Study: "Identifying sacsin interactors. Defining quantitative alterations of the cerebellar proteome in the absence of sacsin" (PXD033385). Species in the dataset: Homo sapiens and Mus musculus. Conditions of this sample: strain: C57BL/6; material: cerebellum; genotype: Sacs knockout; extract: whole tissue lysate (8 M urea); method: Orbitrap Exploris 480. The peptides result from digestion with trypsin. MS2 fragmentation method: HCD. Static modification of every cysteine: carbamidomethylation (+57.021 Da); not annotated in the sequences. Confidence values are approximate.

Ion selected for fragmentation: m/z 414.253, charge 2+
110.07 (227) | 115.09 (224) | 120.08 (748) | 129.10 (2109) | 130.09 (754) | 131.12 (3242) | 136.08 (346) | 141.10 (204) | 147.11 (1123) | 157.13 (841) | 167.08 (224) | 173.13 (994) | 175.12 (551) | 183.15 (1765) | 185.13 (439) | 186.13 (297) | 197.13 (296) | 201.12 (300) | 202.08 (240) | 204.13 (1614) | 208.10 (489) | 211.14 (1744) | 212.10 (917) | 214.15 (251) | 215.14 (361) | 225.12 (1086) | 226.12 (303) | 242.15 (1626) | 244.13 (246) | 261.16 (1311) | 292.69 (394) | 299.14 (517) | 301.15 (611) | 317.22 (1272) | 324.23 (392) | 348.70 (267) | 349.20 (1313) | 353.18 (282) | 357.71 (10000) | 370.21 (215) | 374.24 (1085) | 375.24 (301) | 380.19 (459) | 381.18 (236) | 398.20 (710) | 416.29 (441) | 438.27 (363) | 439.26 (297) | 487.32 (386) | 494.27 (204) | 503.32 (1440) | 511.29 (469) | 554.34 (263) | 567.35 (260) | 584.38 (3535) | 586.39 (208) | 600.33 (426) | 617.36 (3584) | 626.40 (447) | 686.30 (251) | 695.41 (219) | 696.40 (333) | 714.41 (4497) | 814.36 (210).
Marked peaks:
357.71 y7++
714.41 y7
617.36 y6
129.10 y1-H2O
183.15 a2
211.14 b2
204.13 y2
503.32 y5
349.20 y7-NH3++
317.22 y3
147.11 y1
212.10 int PN
130.09 y1-NH3
398.20 int PNSV
301.15 int NSV
299.14 int PNS
511.29 b5
416.29 y4
600.33 y6-NH3
696.40 y7-H2O
186.13 y2-H2O
348.70 y7-H2O++
202.08 int NS
Best match: LPNSVLGK
Reliability: secure
PTMs: none; Cleavages seen: 7 of 7; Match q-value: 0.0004; Observed mass: 826.491 Da